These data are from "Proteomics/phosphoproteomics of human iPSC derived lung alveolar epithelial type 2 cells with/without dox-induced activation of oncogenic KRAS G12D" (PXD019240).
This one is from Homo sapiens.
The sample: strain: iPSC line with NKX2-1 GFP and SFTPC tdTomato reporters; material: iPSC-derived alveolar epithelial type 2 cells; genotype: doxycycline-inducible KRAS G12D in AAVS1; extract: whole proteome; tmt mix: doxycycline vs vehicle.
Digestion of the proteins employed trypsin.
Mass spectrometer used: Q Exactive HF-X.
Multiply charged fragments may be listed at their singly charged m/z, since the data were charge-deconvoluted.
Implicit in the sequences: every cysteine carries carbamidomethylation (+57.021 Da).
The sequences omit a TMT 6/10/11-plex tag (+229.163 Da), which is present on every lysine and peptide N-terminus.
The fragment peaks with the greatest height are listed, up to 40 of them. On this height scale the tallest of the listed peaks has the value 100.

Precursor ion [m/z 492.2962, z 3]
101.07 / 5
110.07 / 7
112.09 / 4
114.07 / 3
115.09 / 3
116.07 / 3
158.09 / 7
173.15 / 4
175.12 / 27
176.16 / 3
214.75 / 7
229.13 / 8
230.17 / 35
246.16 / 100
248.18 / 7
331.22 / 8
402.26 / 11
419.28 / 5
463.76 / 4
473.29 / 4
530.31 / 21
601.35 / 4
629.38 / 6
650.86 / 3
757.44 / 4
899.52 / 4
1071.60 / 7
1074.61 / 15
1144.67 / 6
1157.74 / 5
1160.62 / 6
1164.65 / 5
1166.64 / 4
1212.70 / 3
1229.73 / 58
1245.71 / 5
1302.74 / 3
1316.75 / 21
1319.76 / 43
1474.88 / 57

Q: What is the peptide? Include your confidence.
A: {"TAQVQKDAR": 0.99}

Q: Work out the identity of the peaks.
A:
101.07  Q immonium
112.09  R-NH3 immonium
158.09  y1-NH3
175.12  y1
229.13  y2-NH3
230.17  whole tag
246.16  y2
331.22  b1
402.26  b2
473.29  y6 2+
530.31  b3
601.35  int. QKD
629.38  b4
757.44  b5
1144.67  y8
1212.70  b7-NH3
1229.73  b7
1474.88  prec

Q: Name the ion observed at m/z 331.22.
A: The ion b1 accounts for m/z 331.22: the first residue (T), charge 1+.

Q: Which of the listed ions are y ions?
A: y1, y2, y6 and y8.